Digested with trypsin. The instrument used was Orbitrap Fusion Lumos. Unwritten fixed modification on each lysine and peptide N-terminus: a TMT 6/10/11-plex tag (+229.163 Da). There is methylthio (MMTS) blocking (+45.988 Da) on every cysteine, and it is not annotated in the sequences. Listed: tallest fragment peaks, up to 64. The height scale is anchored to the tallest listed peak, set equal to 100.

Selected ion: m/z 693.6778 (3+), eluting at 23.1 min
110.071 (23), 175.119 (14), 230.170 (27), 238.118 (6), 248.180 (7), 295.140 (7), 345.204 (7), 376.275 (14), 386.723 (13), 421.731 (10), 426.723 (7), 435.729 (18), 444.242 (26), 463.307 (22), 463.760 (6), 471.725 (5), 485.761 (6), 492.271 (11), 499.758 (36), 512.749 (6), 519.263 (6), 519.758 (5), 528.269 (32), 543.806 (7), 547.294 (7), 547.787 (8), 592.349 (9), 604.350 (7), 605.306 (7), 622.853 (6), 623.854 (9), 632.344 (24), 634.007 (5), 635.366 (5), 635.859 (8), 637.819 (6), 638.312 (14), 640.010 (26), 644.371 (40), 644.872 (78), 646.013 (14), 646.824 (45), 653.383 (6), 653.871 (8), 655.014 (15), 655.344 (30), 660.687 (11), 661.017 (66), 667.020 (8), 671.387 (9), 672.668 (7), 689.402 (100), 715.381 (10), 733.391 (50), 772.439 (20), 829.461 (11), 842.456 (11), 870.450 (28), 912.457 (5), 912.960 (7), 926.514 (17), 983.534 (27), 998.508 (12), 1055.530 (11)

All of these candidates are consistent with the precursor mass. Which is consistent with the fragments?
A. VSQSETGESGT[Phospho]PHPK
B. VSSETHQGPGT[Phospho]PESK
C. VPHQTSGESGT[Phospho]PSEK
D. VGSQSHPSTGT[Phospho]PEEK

VSSETHQGPGT[Phospho]PESK, listed as B.

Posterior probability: 99%
Interpreted peaks: Imm-H 110.071, tag ion 230.170, y4²⁺ 345.204, y1 376.275, y5-H3PO4²⁺ 386.723, b6-H2O²⁺ 426.723, b6²⁺ 435.729, y2 463.307, y7-H3PO4²⁺ 463.760, y8-H3PO4²⁺ 492.271, b7²⁺ 499.758, y7²⁺ 512.749, b8-H2O²⁺ 519.263, b8-NH3²⁺ 519.758, b8²⁺ 528.269, y3 592.349, a4 604.350, b10²⁺ 605.306, b4 632.344, b11-H3PO4²⁺ 646.824, precursor-H3PO4³⁺ 661.017, y4-H2O 671.387, y4 689.402, b5-H2O 715.381, b5 733.391, y5-H3PO4 772.439, y6-H3PO4 829.461, a6 842.456, b6 870.450, y7-H3PO4 926.514, y8-H3PO4 983.534, b7 998.508, b8 1055.530